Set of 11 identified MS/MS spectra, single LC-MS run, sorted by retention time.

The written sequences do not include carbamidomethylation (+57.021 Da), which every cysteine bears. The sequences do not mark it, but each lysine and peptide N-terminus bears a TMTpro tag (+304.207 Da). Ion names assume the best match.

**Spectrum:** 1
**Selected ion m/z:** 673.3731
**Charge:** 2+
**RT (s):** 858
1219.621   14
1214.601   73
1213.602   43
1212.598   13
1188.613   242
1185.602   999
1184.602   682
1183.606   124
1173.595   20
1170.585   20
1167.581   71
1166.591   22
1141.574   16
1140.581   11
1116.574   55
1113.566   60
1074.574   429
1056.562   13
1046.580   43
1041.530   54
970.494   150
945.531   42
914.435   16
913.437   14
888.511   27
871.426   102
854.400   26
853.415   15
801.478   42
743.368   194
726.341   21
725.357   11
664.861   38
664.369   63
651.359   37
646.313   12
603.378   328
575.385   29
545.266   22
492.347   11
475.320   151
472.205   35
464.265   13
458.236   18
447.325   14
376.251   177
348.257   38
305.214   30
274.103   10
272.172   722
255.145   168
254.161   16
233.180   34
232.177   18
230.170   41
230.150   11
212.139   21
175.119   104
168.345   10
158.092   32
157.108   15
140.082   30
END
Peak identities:
175.119  y1
272.172  y2
458.236  y4
545.266  y5
646.313  y6
743.368  y7
871.426  y8
970.494  y9
376.251  b1
475.320  b2
603.378  b3
801.478  b5
888.511  b6
945.531  b7
1074.574  b8
157.108  y1-H2O
158.092  y1-NH3
254.161  y2-H2O
255.145  y2-NH3
725.357  y7-H2O
726.341  y7-NH3
853.415  y8-H2O
854.400  y8-NH3
1056.562  b8-H2O
348.257  a1
447.325  a2
575.385  a3
1046.580  a8
664.369  p-H2O(2+)
664.861  p-NH3(2+)
274.103  int(SGE)
472.205  int(PTSGE)
305.214  cleaved tag
Proposed peptide: AVQPTSGEPR (prob. 99%)
Formula: C51[13C]7H97N15[15N]2O19 | Protein's organism: Mus musculus | Measured neutral mass: 1344.732 Da

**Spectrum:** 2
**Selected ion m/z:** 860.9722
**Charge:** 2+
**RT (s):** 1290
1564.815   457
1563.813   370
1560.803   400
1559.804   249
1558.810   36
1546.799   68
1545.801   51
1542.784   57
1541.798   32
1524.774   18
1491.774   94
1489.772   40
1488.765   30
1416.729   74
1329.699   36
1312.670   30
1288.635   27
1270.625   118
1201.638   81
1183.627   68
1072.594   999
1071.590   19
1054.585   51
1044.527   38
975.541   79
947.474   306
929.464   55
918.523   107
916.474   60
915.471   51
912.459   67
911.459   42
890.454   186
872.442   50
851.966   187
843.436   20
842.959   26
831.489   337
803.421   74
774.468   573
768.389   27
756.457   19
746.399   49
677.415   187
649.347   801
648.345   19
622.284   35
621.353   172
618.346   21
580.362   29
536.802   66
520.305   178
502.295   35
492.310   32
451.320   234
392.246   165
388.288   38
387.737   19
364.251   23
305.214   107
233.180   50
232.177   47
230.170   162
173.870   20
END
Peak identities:
451.320  y1
580.362  y2
677.415  y3
774.468  y4
831.489  y5
918.523  y6
975.541  y7
1072.594  y8
536.802  y8(2+)
1201.638  y9
1329.699  y10
392.246  b1
520.305  b2
649.347  b3
746.399  b4
803.421  b5
890.454  b6
947.474  b7
1044.527  b8
1270.625  b10
756.457  y4-H2O
1054.585  y8-H2O
1183.627  y9-H2O
1312.670  y10-NH3
502.295  b2-H2O
872.442  b6-H2O
929.464  b7-H2O
364.251  a1
492.310  a2
621.353  a3
851.966  p-H2O(2+)
305.214  cleaved tag
Proposed peptide: SQEPGSGPPEK (prob. 99%)
Formula: C62[13C]14H123N15[15N]4O25 | Protein's organism: Mus musculus | Measured neutral mass: 1719.930 Da

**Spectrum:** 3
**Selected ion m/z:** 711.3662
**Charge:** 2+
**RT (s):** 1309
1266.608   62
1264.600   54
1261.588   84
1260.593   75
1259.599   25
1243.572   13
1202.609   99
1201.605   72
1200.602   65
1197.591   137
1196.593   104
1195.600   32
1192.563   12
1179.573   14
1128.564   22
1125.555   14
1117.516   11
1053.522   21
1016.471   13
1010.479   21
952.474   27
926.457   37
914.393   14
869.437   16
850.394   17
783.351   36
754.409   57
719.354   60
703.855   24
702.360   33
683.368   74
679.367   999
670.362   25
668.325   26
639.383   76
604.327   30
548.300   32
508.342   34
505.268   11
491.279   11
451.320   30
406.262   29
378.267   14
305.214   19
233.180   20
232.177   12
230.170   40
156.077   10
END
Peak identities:
451.320  y1
508.342  y2
639.383  y3
754.409  y4
869.437  y5
1016.471  y6
406.262  b1
668.325  b3
783.351  b4
914.393  b5
952.474  y6-CH4SO
604.327  b3-CH4SO
719.354  b4-CH4SO
850.394  b5-CH4SO
378.267  a1
679.367  p-CH4SO(2+)
702.360  p-H2O(2+)
305.214  cleaved tag
Proposed peptide: TM[+15.9949]DDMGK (prob. 90%)
Formula: C46[13C]14H102N10[15N]4O20S2 | Protein's organism: Mus musculus | Measured neutral mass: 1420.718 Da

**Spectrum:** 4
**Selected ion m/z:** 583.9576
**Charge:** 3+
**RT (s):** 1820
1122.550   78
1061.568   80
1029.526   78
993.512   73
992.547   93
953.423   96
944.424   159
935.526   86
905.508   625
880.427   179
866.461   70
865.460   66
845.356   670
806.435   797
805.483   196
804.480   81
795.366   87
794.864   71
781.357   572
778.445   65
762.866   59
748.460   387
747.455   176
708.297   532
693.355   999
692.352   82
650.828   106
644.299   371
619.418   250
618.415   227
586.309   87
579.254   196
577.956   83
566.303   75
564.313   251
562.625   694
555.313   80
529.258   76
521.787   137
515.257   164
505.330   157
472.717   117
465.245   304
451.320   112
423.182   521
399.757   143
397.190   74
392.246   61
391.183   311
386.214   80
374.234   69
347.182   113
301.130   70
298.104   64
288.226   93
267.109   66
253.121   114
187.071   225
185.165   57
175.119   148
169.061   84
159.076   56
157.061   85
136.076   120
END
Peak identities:
175.119  y1
579.254  y4
708.297  y5
845.356  y6
423.182  y6(2+)
944.424  y7
472.717  y7(2+)
529.258  y8(2+)
465.245  b1
564.313  b2
693.355  b3
806.435  b4
905.508  b5
521.787  b6(2+)
586.309  b7(2+)
650.828  b8(2+)
386.214  y3-CH4SO
515.257  y4-CH4SO
644.299  y5-CH4SO
781.357  y6-CH4SO
391.183  y6-CH4SO(2+)
880.427  y7-CH4SO
993.512  y8-CH4SO
1122.550  y9-CH4SO
778.445  a4
562.625  p-CH4SO(3+)
577.956  p-H2O(3+)
267.109  int(HE)
Proposed peptide: CVELVHEEM[+15.9949]QR (prob. 99%)
Formula: C66[13C]7H121N19[15N]2O24S2 | Protein's organism: Mus musculus | Measured neutral mass: 1748.851 Da

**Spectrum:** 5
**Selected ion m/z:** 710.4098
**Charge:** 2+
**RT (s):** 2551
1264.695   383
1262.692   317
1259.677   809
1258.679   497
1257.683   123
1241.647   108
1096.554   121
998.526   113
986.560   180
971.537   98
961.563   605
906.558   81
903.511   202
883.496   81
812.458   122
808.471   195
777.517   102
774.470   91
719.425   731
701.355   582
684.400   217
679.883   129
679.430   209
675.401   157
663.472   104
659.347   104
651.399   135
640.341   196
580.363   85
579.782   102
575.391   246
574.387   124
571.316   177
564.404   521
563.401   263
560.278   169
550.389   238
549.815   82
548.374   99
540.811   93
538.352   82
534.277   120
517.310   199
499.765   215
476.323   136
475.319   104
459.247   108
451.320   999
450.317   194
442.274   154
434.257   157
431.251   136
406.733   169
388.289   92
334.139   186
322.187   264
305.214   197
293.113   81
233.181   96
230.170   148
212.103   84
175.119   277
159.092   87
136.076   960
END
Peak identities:
175.119  y1
517.310  y4
986.560  y8
434.257  b1
675.401  b3
774.470  b4
903.511  b5
305.214  cleaved tag
Proposed peptide: EQIVELQTR (prob. 90%)
Formula: C55[13C]7H107N15[15N]2O20 | Protein's organism: Mus musculus | Measured neutral mass: 1418.805 Da

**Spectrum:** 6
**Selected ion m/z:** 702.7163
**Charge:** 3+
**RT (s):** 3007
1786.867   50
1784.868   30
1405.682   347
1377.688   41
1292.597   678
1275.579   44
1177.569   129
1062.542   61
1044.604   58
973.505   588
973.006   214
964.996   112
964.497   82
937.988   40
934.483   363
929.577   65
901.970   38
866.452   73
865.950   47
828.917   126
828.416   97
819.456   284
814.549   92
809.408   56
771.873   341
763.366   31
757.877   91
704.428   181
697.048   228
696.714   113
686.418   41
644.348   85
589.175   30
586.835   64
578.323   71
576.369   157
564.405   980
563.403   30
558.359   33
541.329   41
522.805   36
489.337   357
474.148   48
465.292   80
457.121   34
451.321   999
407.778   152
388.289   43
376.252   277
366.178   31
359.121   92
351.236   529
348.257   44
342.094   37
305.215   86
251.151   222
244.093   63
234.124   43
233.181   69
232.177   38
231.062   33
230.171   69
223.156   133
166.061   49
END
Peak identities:
451.321  y1
564.405  y2
351.236  y3(2+)
814.549  y4
407.778  y4(2+)
929.577  y5
465.292  y5(2+)
1044.604  y6
522.805  y6(2+)
586.835  y7(2+)
644.348  y8(2+)
809.408  y11(2+)
865.950  y12(2+)
376.252  b1
489.337  b2
576.369  b3
704.428  b4
819.456  b5
934.483  b6
1062.542  b7
1177.569  b8
1292.597  b9
1405.682  b10
771.873  b11(2+)
828.416  b12(2+)
578.323  y7-NH3(2+)
558.359  b3-H2O
686.418  b4-H2O
1275.579  b9-NH3
763.366  b11-NH3(2+)
348.257  a1
1377.688  a10
696.714  p-H2O(3+)
697.048  p-NH3(3+)
223.156  int(IH-CO)
231.062  int(DD)
244.093  int(QD)
251.151  int(IH)
359.121  int(QDD)
366.178  int(DIH)
474.148  int(DDQD)
305.215  cleaved tag
828.917  b12(2+)+i
866.452  y12(2+)+i
Proposed peptide: ALSQDDQDDIHLK (prob. 99%)
Formula: C78[13C]14H150N20[15N]4O31 | Protein's organism: Mus musculus | Measured neutral mass: 2105.127 Da

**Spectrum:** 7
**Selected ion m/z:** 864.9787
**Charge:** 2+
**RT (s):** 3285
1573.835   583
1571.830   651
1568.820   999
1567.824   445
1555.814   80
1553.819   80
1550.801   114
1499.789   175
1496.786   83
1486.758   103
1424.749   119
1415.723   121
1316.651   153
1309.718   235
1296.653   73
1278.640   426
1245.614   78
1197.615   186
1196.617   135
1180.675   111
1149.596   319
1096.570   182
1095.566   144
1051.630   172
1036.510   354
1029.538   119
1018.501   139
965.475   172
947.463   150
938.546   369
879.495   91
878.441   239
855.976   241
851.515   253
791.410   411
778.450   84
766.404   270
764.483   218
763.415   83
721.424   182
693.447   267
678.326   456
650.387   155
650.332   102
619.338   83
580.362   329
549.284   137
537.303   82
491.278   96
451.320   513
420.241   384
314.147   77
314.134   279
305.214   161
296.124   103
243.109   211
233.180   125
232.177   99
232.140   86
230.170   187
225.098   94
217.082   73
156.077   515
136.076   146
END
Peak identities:
451.320  y1
580.362  y2
693.447  y3
764.483  y4
851.515  y5
938.546  y6
1051.630  y7
1180.675  y8
1309.718  y9
420.241  b1
549.284  b2
678.326  b3
791.410  b4
878.441  b5
965.475  b6
1036.510  b7
1149.596  b8
1278.640  b9
947.463  b6-H2O
1018.501  b7-H2O
650.332  a3
763.415  a4
855.976  p-H2O(2+)
305.214  cleaved tag
Proposed peptide: DEELSSALEK (prob. 99%)
Formula: C62[13C]14H127N13[15N]4O27 | Protein's organism: Mus musculus | Measured neutral mass: 1727.943 Da

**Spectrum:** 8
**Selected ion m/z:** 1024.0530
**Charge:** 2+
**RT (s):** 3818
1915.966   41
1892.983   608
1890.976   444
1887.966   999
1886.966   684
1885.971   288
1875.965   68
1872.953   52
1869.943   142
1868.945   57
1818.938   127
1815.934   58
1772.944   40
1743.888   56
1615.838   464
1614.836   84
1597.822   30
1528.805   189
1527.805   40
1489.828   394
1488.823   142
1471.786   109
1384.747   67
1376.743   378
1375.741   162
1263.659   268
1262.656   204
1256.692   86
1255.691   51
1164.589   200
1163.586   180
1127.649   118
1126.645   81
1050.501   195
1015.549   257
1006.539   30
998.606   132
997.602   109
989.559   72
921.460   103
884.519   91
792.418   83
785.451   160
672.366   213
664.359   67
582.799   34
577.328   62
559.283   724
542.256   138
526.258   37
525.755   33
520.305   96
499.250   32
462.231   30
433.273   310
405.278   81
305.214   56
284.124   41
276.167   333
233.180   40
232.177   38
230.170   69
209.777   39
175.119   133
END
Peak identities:
175.119  y1
276.167  y2
462.231  y4
559.283  y5
672.366  y6
785.451  y7
884.519  y8
997.602  y9
1126.645  y10
1255.691  y11
1527.805  y14
1614.836  y15
433.273  b1
520.305  b2
577.328  b3
664.359  b4
792.418  b5
921.460  b6
1050.501  b7
1163.586  b8
1262.656  b9
1375.741  b10
1488.823  b11
542.256  y5-NH3
1471.786  b11-NH3
405.278  a1
1015.549  p-NH3(2+)
284.124  int(PGE)
305.214  cleaved tag
998.606  y9+i
1164.589  b8+i
1263.659  b9+i
Proposed peptide: QSGSQEELVLLPGETR (prob. 99%)
Formula: C81[13C]7H148N22[15N]2O31 | Protein's organism: Mus musculus | Measured neutral mass: 2046.091 Da

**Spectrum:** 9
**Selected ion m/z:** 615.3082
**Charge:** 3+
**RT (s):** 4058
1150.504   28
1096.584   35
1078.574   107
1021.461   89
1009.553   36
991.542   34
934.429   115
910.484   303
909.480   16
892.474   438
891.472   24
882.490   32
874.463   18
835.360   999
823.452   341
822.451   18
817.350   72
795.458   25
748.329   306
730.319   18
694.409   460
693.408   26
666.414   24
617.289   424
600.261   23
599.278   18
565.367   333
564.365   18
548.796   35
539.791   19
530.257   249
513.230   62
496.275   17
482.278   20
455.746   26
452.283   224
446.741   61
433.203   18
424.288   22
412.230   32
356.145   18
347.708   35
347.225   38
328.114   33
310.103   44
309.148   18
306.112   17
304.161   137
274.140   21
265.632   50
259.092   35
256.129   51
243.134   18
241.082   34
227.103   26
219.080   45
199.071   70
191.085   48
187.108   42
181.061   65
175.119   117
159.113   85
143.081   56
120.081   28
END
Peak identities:
175.119  y1
304.161  y2
433.203  y3
530.257  y4
265.632  y4(2+)
617.289  y5
309.148  y5(2+)
748.329  y6
835.360  y7
934.429  y8
1021.461  y9
1150.504  y10
452.283  b1
565.367  b2
694.409  b3
823.452  b4
910.484  b5
1009.553  b6
1096.584  b7
513.230  y4-NH3
599.278  y5-H2O
600.261  y5-NH3
730.319  y6-H2O
817.350  y7-H2O
892.474  b5-H2O
991.542  b6-H2O
1078.574  b7-H2O
424.288  a1
666.414  a3
795.458  a4
882.490  a5
159.113  int(SV-CO)
187.108  int(SV)
191.085  int(SM-CO)
219.080  int(SM)
227.103  int(PE)
241.082  int(EE-H2O)
243.134  int(LE)
256.129  int(SVS-H2O)
259.092  int(EE)
274.140  int(SVS)
306.112  int(SMS)
356.145  int(PEE)
120.081  immonium F
Proposed peptide: FLEESVSMSPEER (prob. 99%)
Formula: C73[13C]7H127N17[15N]2O28S | Measured neutral mass: 1842.903 Da

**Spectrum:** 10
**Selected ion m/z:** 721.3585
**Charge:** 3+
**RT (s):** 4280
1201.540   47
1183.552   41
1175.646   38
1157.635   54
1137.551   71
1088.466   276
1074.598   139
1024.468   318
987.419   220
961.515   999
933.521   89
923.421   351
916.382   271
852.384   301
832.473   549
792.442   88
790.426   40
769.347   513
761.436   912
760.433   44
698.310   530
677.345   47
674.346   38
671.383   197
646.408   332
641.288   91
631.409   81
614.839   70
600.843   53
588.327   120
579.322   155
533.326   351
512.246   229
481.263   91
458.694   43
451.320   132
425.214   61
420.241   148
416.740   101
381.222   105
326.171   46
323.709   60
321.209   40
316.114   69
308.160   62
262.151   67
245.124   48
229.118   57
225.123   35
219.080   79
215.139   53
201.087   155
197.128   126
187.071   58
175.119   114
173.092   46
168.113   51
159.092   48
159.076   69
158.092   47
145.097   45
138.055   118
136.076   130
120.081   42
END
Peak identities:
175.119  y1
262.151  y2
425.214  y3
512.246  y4
641.288  y5
698.310  y6
769.347  y7
916.382  y8
458.694  y8(2+)
987.419  y9
1088.466  y10
1201.540  y11
420.241  b1
533.326  b2
646.408  b3
761.436  b4
832.473  b5
961.515  b6
1074.598  b7
1175.646  b8
158.092  y1-NH3
245.124  y2-NH3
852.384  y8-CH4SO
923.421  y9-CH4SO
1024.468  y10-CH4SO
1137.551  y11-CH4SO
1157.635  b8-H2O
933.521  a6
145.097  int(TA-CO)
159.076  int(DA-CO)
173.092  int(TA)
187.071  int(DA)
197.128  int(LT-H2O)
201.087  int(AE)
215.139  int(LT)
219.080  int(AM[+15.9949])
229.118  int(LD)
316.114  int(DAE)
136.076  immonium Y
Proposed peptide: DLLDAELTAM[+15.9949]AGESYSR (prob. 99%)
Formula: C85[13C]7H149N21[15N]2O34S | Protein's organism: Mus musculus | Measured neutral mass: 2161.054 Da

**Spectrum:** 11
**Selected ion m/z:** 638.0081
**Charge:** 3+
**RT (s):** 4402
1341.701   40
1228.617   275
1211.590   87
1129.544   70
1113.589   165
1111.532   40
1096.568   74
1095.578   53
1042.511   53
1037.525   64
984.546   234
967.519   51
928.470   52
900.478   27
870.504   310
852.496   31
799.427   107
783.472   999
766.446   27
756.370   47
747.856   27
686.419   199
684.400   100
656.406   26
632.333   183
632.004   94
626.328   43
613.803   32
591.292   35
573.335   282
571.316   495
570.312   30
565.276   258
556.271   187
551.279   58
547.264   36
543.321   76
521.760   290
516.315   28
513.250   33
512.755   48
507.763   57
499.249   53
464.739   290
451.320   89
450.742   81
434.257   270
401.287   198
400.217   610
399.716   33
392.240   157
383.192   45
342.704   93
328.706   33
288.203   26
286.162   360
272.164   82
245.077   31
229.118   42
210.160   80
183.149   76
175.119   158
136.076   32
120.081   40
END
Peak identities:
175.119  y1
288.203  y2
401.287  y3
516.315  y4
573.335  y5
686.419  y6
783.472  y7
392.240  y7(2+)
870.504  y8
984.546  y9
1113.589  y10
1228.617  y11
1341.701  y12
434.257  b1
571.316  b2
286.162  b2(2+)
684.400  b3
342.704  b3(2+)
799.427  b4
400.217  b4(2+)
928.470  b5
464.739  b5(2+)
1042.511  b6
521.760  b6(2+)
1129.544  b7
565.276  b7(2+)
613.803  b8(2+)
756.370  b11(2+)
766.446  y7-NH3
852.496  y8-H2O
967.519  y9-NH3
1095.578  y10-H2O
1096.568  y10-NH3
1211.590  y11-NH3
512.755  b6-H2O(2+)
513.250  b6-NH3(2+)
1111.532  b7-H2O
556.271  b7-H2O(2+)
747.856  b11-NH3(2+)
543.321  a2
656.406  a3
900.478  a5
632.004  p-H2O(3+)
632.333  p-NH3(3+)
229.118  int(LD)
245.077  int(DE)
383.192  int(PLGD)
Proposed peptide: EHLDENSPLGDLLR (prob. 99%)
Formula: C76[13C]7H135N21[15N]2O28 | Protein's organism: Mus musculus | Measured neutral mass: 1911.002 Da

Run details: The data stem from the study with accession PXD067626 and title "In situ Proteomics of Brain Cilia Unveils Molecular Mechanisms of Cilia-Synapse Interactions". The sample was obtained from Mus musculus. The digestion used trypsin. Fragmentation type: HCD.